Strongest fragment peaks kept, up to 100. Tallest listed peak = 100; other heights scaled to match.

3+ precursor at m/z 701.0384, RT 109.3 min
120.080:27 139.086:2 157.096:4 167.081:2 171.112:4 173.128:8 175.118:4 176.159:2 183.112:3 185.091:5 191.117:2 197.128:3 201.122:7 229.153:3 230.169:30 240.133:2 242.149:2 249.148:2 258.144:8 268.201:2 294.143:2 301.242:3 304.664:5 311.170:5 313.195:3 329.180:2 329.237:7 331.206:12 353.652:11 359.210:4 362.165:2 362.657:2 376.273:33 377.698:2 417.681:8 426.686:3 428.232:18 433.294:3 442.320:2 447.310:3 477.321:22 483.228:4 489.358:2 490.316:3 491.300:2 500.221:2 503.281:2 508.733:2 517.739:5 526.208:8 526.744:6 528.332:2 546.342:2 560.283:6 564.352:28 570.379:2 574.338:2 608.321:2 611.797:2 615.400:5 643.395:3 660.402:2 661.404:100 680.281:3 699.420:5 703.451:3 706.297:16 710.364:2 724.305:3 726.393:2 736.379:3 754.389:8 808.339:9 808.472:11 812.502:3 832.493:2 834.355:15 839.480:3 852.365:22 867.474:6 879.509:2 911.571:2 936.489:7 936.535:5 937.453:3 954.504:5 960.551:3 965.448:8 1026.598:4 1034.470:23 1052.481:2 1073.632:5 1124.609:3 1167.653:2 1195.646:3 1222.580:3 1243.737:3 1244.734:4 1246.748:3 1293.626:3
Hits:
  [TMT6plex]-ES[Phospho]PTQISIGAFPSTK[TMT6plex] (prob. 0.99)
Calculated mass: 2100.0910 Da; Error: +1.1 ppm; Explained intensity: 71%; Bonds covered: 13 of 14; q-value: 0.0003; Protein match: Protein TASOR 2 (TASOR2, Q5VWN6)
What each peak is:
imm(F) 120.080
internal-PS-CO 157.096
internal-PS-H2O 167.081
internal-IG 171.112
internal-IS-CO 173.128
internal-IS-H2O 183.112
internal-PS 185.091
internal-IS 201.122
intact tag 230.169
internal-SIG-H2O 240.133
internal-QI 242.149
internal-SIG 258.144
internal-QIS-H2O 311.170
internal-QIS 329.180
y(4)++ 331.206
b(1)+ 359.210
y(1)+ 376.273
b(2)-H3PO4+ 428.232
y(2)+ 477.321
b(2)+ 526.208
y(3)-H2O+ 546.342
y(3)+ 564.352
y(4)-H2O+ 643.395
y(4)+ 661.404
b(4)-H2O+ 706.297
b(4)+ 724.305
b(5)-H3PO4+ 754.389
y(5)+ 808.472
b(5)-H2O+ 834.355
b(5)+ 852.365
b(6)-H3PO4+ 867.474
y(6)+ 879.509
y(7)+ 936.535
a(6)+ 937.453
b(7)-H3PO4+ 954.504
b(6)+ 965.448
b(7)-H2O+ 1034.470
b(7)+ 1052.481
b(9)-H3PO4+ 1124.609
b(10)-H3PO4+ 1195.646
b(9)+ 1222.580
b(10)+ 1293.626

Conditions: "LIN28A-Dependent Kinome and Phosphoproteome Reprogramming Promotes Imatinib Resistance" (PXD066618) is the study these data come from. Species of origin: Homo sapiens. Recorded for this sample: material: cells; medium: IMDM with GlutaMAX and 10% fetal bovine serum; extract: pSer/pThr phosphopeptides (Ti4+-IMAC). Proteins were cut into peptides with trypsin. Tandem mass spectra were obtained on Q Exactive Plus by means of HCD fragmentation.